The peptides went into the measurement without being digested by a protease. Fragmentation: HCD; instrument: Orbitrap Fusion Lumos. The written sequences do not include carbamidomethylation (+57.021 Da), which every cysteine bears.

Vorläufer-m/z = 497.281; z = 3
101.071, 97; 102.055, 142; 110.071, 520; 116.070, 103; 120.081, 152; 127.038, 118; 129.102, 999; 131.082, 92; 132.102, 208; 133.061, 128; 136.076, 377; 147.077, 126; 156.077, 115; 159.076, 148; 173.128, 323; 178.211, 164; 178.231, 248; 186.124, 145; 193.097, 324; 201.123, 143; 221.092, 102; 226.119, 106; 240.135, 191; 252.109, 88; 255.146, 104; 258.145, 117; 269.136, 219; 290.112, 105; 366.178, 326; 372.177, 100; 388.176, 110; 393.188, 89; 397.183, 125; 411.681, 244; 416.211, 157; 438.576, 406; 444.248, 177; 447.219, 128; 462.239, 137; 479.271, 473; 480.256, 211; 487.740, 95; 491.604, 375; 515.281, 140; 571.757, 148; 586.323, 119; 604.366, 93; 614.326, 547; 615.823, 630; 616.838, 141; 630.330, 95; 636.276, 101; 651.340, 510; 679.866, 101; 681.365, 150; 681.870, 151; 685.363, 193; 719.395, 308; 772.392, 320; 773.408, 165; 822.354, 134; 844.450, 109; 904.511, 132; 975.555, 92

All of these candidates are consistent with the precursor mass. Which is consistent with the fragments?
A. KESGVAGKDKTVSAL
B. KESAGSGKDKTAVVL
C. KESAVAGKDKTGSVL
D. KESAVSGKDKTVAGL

Which one? C, KESAVAGKDKTGSVL. Compare the matched b and y ions: 5 for A, 7 for B, 13 for C and 8 for D.

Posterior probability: 0.99
What each peak is:
* 102.055 = imm(E)
* 132.102 = y1
* 240.135 = b2-H2O
* 258.145 = b2
* 416.211 = b4
* 444.248 = y9-NH3²⁺
* 479.271 = y10-H2O²⁺
* 491.604 = precursor-NH3³⁺
* 515.281 = b5
* 586.323 = b6
* 604.366 = y6
* 616.838 = y13²⁺
* 630.330 = b13²⁺
* 679.866 = b14²⁺
* 681.365 = y14²⁺
* 681.870 = y14²⁺ isotope
* 719.395 = y7
* 904.511 = y9
* 975.555 = y10